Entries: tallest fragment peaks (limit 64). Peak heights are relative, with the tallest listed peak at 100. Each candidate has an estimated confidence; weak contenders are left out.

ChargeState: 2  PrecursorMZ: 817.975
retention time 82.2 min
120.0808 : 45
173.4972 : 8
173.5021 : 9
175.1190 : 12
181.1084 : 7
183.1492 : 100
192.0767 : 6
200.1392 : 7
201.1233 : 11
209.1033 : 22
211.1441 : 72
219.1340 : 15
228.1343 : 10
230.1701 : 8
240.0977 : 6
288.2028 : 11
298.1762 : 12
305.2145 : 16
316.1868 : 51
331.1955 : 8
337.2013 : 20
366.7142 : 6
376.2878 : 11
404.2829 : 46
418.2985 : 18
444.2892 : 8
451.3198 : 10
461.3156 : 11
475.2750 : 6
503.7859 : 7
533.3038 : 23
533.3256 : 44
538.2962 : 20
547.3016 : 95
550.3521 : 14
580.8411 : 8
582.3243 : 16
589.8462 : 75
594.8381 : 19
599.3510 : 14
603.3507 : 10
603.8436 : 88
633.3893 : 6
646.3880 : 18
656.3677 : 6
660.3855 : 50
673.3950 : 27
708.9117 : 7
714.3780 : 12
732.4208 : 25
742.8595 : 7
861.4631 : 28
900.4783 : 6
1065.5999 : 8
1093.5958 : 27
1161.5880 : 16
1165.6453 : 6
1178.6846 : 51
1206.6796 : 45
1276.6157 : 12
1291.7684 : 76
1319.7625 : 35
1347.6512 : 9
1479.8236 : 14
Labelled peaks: 219.1340 = y2 | 316.1868 = y3 | 461.3156 = b1 | 673.3950 = b3 | 503.7859 = b6^2 | 1093.5958 = b7 | 547.3016 = b7^2 | 1206.6796 = b8 | 603.8436 = b8^2 | 1319.7625 = b9 | 660.3855 = b9^2 | 708.9117 = b10^2 | 201.1233 = y2-H2O | 298.1762 = y3-H2O | 656.3677 = b3-NH3 | 538.2962 = b7-H2O^2 | 594.8381 = b8-H2O^2 | 1065.5999 = a7 | 1178.6846 = a8 | 1291.7684 = a9 | 305.2145 = cleaved tag
Assignment: [TMTpro]-RPDLYGSLLPLS (99%)
Mods: a TMTpro tag on the N-terminus
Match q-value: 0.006
From protein: Deaminated glutathione amidase (Nit1, Q7TQ94)
Organism: Rattus norvegicus
Measured neutral mass: 1633.935 Da
Order not fixed by the main ion series: P2-D3, L4-G6, L11-S12

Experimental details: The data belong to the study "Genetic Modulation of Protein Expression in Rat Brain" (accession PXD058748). Taxonomy: Rattus norvegicus. Digestion: trypsin. Measured on Orbitrap Fusion (HCD).